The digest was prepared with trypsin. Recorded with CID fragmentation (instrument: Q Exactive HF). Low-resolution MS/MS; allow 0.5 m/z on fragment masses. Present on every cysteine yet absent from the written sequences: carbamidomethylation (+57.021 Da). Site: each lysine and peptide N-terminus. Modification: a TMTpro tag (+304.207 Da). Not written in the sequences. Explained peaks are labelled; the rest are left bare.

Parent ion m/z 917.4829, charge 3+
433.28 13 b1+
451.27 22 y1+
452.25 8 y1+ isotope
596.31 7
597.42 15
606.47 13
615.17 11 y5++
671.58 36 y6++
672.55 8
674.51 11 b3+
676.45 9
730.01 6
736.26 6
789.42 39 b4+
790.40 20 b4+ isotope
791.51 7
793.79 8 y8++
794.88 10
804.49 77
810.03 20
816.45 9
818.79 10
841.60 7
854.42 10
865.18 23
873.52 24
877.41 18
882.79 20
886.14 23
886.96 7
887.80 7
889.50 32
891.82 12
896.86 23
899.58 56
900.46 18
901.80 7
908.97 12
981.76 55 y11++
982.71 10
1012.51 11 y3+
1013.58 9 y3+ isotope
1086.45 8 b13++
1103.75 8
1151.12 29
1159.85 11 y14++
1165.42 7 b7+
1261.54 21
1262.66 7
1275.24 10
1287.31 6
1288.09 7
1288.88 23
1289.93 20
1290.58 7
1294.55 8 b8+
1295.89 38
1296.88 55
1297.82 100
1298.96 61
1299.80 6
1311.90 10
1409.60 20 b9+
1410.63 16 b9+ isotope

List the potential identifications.
* QLQDSCEEDLSEKEK - high, 99%

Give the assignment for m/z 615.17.
mz=615.17; ion=y5++; description=the last 5 residues (SEKEK), charge 2+

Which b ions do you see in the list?
b1, b3, b4, b7, b8, b9 and b13.

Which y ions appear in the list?
y1, y3, y5, y6, y8, y11 and y14.